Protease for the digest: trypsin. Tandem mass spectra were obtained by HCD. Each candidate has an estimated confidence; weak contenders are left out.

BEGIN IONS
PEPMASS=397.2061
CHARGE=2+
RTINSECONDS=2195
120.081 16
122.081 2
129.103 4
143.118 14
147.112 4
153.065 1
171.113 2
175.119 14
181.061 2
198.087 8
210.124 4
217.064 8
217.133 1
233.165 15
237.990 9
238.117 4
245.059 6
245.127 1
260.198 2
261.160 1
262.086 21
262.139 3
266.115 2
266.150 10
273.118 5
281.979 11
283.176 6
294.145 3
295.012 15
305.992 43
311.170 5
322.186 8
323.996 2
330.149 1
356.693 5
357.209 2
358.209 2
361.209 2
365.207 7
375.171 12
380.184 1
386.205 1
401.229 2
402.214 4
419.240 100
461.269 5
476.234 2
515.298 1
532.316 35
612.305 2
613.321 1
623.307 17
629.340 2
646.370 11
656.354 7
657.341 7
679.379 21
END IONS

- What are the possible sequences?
  #1 M(ox)NIPFR, 99%

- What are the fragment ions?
  419.240	y3
262.086	b2
120.081	imm F
175.119	y1
375.171	b3
646.370	y5
322.186	y2
198.087	b2-64
365.207	precursor-64^2
245.059	b2-17
311.170	b3-64
402.214	y3-17
401.229	y3-18
629.340	y5-17
515.298	y4-17
245.127	int PF
217.133	int PF-28